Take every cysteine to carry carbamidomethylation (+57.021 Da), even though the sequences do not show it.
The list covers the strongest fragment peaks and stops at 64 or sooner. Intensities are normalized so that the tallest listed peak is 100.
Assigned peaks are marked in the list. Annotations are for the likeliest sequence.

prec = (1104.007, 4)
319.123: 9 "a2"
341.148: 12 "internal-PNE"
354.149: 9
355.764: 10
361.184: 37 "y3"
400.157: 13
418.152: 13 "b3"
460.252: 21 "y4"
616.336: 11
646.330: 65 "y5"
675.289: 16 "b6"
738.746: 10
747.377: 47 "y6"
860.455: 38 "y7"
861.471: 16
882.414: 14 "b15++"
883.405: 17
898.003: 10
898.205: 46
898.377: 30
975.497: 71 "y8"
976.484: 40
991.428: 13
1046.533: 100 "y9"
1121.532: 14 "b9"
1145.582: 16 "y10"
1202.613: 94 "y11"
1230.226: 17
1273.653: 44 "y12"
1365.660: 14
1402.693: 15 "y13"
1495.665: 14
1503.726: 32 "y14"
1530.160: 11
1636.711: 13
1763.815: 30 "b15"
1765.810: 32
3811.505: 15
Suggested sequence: CWAGSLWLFKDPCAAPNEGFCSAGVQTEAGVADLTWVGER
Conf.: fairly confident
Lower-ranked matches: none
Chemical formula: C195H286N52O60S3
Calculated mass: 4412.0089 Da
Share of listed intensity explained: 67%
Protein: Methylosome protein WDR77 (WDR77, Q9BQA1)
Location: 53-92
Protein's organism: Homo sapiens
Measured neutral mass: 4411.999 Da

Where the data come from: Organism(s): Homo sapiens. Protease for the digest: trypsin. Acquired with HCD fragmentation.